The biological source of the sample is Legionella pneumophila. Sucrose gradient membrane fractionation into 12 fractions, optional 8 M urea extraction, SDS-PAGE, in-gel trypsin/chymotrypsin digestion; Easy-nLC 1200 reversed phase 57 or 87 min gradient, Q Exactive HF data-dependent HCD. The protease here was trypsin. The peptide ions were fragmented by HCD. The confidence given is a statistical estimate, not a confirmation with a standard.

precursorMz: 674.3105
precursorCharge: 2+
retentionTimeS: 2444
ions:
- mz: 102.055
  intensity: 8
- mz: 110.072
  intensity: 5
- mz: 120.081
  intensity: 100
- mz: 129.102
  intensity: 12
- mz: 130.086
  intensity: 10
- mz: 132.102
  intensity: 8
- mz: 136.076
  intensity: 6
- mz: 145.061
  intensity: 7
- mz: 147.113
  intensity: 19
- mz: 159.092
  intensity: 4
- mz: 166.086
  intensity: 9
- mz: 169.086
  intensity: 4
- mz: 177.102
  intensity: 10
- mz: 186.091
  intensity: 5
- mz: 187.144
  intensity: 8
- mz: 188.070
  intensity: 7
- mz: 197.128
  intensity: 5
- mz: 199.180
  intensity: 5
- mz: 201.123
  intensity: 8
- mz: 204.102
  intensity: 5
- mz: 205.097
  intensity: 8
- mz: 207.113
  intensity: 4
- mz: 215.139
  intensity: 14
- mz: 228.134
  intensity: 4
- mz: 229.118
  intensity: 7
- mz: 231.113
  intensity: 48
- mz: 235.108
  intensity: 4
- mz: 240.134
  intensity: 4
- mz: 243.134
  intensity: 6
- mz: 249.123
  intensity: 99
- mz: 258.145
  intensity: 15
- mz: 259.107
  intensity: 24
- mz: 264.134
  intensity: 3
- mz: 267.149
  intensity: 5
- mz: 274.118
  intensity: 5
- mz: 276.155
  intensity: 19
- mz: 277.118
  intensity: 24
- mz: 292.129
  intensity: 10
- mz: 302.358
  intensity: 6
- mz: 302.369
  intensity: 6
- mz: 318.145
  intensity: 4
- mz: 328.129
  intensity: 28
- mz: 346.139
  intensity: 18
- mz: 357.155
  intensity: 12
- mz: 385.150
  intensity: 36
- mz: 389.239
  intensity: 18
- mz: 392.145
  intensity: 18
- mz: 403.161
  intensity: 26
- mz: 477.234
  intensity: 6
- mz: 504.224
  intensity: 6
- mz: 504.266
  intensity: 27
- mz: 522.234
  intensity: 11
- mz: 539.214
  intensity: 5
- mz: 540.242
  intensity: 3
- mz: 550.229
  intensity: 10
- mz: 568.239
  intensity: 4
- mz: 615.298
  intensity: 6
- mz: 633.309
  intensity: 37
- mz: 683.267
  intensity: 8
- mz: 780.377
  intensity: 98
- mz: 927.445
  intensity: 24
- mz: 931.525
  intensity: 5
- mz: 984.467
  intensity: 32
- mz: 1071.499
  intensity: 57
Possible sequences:
- EFSGFFEDIEK	99%
Modified residues: none | Elemental formula: C63H86N12O21 | Share of listed intensity explained: 75% | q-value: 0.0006 | Observed mass: 1346.606 Da | Residues the ladder does not order: E1-F2
What each peak is: 120.081: imm. F, 249.123: a2, 780.377: y6, 1071.499: y9, 633.309: y5, 984.467: y8, 504.266: y4, 403.161: b4-H2O, 927.445: y7, 259.107: b2-H2O, 277.118: b2, 147.113: y1, 276.155: y2, 346.139: b3-H2O, 392.145: FED internal, 389.239: y3, 258.145: y2-H2O, 215.139: IE-CO internal, 129.102: y1-H2O, 177.102: GF-CO internal, 130.086: y1-NH3, 292.129: FSG internal, 550.229: b5-H2O, 102.055: a1, 205.097: GF internal, 201.123: DI-CO internal, 229.118: DI internal, 145.061: SG internal, 615.298: y5-H2O, 243.134: IE internal, 539.214: FFED internal, 274.118: FSG-H2O internal, 568.239: b5, 235.108: FS internal, 207.113: FS-CO internal, 540.242: a5